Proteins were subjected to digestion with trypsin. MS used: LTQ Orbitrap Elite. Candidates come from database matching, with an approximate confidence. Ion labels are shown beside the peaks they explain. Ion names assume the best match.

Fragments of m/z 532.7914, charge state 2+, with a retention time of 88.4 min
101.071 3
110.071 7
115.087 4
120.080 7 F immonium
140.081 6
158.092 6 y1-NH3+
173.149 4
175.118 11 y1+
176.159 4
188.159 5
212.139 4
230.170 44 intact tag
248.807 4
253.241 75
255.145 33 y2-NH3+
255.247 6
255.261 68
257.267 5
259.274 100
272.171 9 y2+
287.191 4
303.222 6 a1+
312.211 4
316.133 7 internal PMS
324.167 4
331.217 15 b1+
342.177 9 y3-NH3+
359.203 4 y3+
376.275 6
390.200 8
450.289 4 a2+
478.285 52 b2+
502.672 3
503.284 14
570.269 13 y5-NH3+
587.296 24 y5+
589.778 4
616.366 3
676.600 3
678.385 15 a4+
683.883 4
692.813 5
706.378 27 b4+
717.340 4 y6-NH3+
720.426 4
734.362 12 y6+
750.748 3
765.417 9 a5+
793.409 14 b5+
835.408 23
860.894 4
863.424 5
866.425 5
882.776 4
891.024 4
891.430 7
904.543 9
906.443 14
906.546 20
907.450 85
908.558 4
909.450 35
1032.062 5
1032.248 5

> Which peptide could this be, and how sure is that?
(+229.16)-TFPMSPR
Probability correct: 98%

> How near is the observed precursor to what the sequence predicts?
The error is -0.5 ppm relative to the theoretical m/z of 532.7916.